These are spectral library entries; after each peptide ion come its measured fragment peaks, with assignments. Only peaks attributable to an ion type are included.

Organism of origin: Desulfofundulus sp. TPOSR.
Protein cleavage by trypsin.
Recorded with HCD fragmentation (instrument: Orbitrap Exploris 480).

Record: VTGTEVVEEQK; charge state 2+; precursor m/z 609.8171
1) 129.103=999 y1-H2O
2) 147.114=157 y1
3) 173.129=359 a2
4) 201.124=239 b2
5) 240.137=87 b3-H2O
6) 275.174=88 y2
7) 404.219=84 y3
8) 481.250=302 y8++
9) 533.259=190 y4
10) 600.820=101 prec-H2O++
11) 632.325=258 y5
12) 731.398=286 y6
13) 860.438=159 y7
14) 1018.510=547 y9
15) 1119.565=216 y10
Estimated confidence: 99%

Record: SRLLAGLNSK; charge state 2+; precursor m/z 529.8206
1) 129.103=999 y1-H2O
2) 130.086=244 y1-NH3
3) 147.113=482 y1
4) 216.137=206 y2-H2O
5) 227.117=189 b2-NH3
6) 234.146=619 y2
7) 242.152=423 internal LAG
8) 271.177=410 b5++
9) 348.192=212 y3
10) 470.310=182 b4
11) 521.314=572 prec-NH3++
12) 541.353=203 b5
13) 598.371=355 b6
14) 683.458=369 a7
15) 711.456=687 b7
16) 825.497=757 b8
17) 884.540=287 a9
18) 912.531=268 b9
Estimated confidence: 99%

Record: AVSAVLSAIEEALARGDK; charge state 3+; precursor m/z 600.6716
1) 131.082=52 internal SA-CO
2) 143.118=999 a2
3) 147.114=30 y1
4) 159.077=95 internal SA
5) 171.113=415 b2
6) 185.166=33 internal VL-CO
7) 213.161=30 internal VL
8) 240.135=89 b3-H2O
9) 254.151=43 internal LSA-H2O
10) 258.146=340 b3
11) 272.163=34 internal LSA
12) 311.172=116 b4-H2O
13) 329.183=73 b4
14) 371.231=74 internal SAVL
15) 475.262=39 y4
16) 494.759=33 y9++
17) 546.303=87 y5
18) 551.301=75 y10++
19) 586.818=93 y11++
20) 630.335=333 y12++
21) 659.384=87 y6
22) 677.874=28 y13-H2O++
23) 686.878=388 y13++
24) 730.422=137 y7
25) 736.412=235 y14++
26) 771.930=134 y15++
27) 806.446=49 y16-H2O++
28) 815.447=685 y16++
29) 859.467=148 y8
30) 970.500=30 y9-H2O
31) 988.510=362 y9
32) 1101.595=203 y10
33) 1172.635=152 y11
34) 1259.665=285 y12
35) 1372.739=79 y13
Estimated confidence: 99%

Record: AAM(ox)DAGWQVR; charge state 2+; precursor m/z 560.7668
1) 115.087=191 a2
2) 143.082=197 b2
3) 175.120=233 y1
4) 219.081=61 internal AM(ox)
5) 226.121=43 b3-CH4SO
6) 263.071=216 internal M(ox)D
7) 274.188=98 y2
8) 290.118=85 b3
9) 334.108=165 internal AM(ox)D
10) 402.248=198 y3
11) 405.144=106 b4
12) 412.184=56 b5-CH4SO
13) 457.730=198 y8-CH4SO++
14) 481.215=77 y8-NH3++
15) 489.728=118 y8++
16) 493.250=98 y9-CH4SO++
17) 525.252=47 y9++
18) 528.767=138 prec-CH4SO++
19) 588.327=201 y4
20) 645.349=976 y5
21) 716.387=618 y6
22) 831.415=999 y7
23) 914.449=145 y8-CH4SO
24) 978.455=146 y8
Estimated confidence: 99%

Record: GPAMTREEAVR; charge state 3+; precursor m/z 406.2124
1) 104.054=18 imm(M)
2) 127.087=320 a2
3) 141.103=24 internal PA-CO
4) 155.082=148 b2
5) 158.093=21 y1-NH3
6) 169.098=18 internal PA
7) 175.120=115 y1
8) 226.120=43 b3
9) 345.227=33 y3
10) 380.213=19 y6++
11) 387.203=141 y10+++
12) 400.539=20 prec-NH3+++
13) 430.735=98 y7++
14) 487.743=19 y8-NH3++
15) 496.255=322 y8++
16) 522.770=24 y9-H2O++
17) 523.265=40 y9-NH3++
18) 531.774=999 y9++
19) 580.302=24 y10++
20) 603.313=20 y5
21) 843.435=39 y7-NH3
Estimated confidence: 90%